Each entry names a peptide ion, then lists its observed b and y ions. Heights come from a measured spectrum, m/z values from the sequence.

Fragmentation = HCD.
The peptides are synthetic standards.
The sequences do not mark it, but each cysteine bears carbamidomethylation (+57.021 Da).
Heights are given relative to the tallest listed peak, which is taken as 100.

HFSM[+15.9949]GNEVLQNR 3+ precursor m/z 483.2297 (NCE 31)
145.085	7	y2^2+
175.119	100	y1
260.105	8	b4^2+
265.656	1	y4^2+
285.135	23	b2
288.615	3	b5^2+
289.162	14	y2
315.190	10	y5^2+
345.637	7	b6^2+
372.167	4	b3
410.158	10	b7^2+
417.220	35	y3
516.234	5	b9^2+
519.202	4	b4
530.305	77	y4
576.224	4	b5
629.373	26	y5
690.266	8	b6
758.416	6	y6
819.309	15	b7
918.377	3	b8
929.480	1	y8

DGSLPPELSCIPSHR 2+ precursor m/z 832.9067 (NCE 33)
173.056	13	b2
175.119	24	y1
260.088	11	b3
312.178	8	y2
496.263	23	y4
598.298	21	y10^2+
646.824	100	y11^2+
856.409	19	y7
969.493	13	y8
1195.589	38	y10
1292.642	47	y11

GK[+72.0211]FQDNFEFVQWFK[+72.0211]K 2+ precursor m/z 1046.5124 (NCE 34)
147.113	51	y1
258.145	100	b2
347.229	49	y2
405.213	19	b3
494.297	42	y3
680.377	41	y4
808.435	40	y5
1054.572	23	y7
1330.683	24	y9
1444.726	29	y10

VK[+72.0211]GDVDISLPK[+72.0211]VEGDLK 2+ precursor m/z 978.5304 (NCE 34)
147.113	48	y1
260.197	29	y2
300.192	39	b2
432.245	12	y4
472.240	32	b4
561.288	27	y5
571.309	13	b5
660.356	15	y6
957.525	100	y8
1070.609	20	y9
1157.641	39	y10
1385.752	28	y12
1656.869	18	y15

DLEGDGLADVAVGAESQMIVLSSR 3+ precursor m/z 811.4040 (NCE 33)
175.119	62	y1
229.118	77	b2
262.151	24	y2
349.183	62	y3
358.161	15	b3
462.267	53	y4
561.336	100	y5
674.420	85	y6
700.315	30	b7
771.352	15	b8
805.460	73	y7
886.379	32	b9
933.519	35	y8
985.447	18	b10
1020.551	72	y9
1056.484	28	b11
1149.593	48	y10
1220.630	22	y11
1277.652	91	y12
1447.757	22	y14

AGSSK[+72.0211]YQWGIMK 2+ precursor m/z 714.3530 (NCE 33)
129.066	10	b2
147.113	43	y1
216.098	10	b3
278.153	42	y2
391.237	9	y3
448.259	44	y4
503.246	6	b5
563.292	5	y8^2+
606.808	4	y9^2+
634.338	52	y5
762.397	33	y6
794.368	5	b7
925.460	100	y7
1037.469	3	b9
1125.576	21	y8
1150.553	3	b10
1212.608	15	y9
1299.640	5	y10
1356.662	3	y11

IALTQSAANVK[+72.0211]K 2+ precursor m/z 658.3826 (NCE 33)
147.113	29	y1
185.128	89	b2
298.213	20	b3
347.229	53	y2
399.260	10	b4
446.297	14	y3
459.256	4	y8^2+
509.780	5	y9^2+
560.340	24	y4
631.377	27	y5
685.388	4	b7
702.414	35	y6
789.446	100	y7
917.505	39	y8
1018.553	77	y9
1131.637	24	y10
1202.674	18	y11